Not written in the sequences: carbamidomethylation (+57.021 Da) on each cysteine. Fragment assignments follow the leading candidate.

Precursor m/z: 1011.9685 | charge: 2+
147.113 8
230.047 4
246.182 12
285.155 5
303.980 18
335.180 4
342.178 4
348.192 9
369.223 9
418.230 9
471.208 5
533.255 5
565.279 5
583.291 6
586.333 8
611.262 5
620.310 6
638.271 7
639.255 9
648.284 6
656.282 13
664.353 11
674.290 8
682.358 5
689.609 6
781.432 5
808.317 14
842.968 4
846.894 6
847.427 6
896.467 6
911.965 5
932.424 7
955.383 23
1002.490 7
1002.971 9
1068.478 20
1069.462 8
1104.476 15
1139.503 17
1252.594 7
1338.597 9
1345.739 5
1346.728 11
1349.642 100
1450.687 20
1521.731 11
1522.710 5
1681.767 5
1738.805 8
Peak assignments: {"147.113": "y1 +K", "246.182": "y2 +V", "418.230": "y4 +GD", "533.255": "y5 +D", "648.284": "y6 +D", "808.317": "y7 +C", "955.383": "y8 +F", "1068.478": "y9 +L", "1139.503": "y10 +A", "1252.594": "y11 +L", "1349.642": "y12 +P", "1450.687": "y13 +T", "1521.731": "y14 +A", "1681.767": "y15 +C", "285.155": "b3 +VGQ", "342.178": "b4 +G", "674.290": "b7 +CAT", "656.282": "b7-H2O", "1002.971": "parent-H2O^2"}
Peptide: VGQGCATPLALFCDDGDVK
Estimated confidence: 99%
Next best: -
Chemical formula: C85H135N23O30S2
Theoretical neutral mass: 2021.9187 Da
Mass error: +1.9 ppm
Matched intensity: 57%
Protein's organism: Bos taurus
Order not shown by the fragments: V1-Q3, G16-D17

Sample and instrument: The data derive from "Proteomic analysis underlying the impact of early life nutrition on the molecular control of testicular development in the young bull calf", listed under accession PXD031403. Sampled organism(s): Bos taurus. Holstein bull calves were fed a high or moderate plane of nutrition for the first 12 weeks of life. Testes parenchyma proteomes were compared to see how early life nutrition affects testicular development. Experimental condition: material: testes parenchyma. Proteolytic enzyme: trypsin. Fragmentation was carried out by HCD, with Q Exactive as the instrument.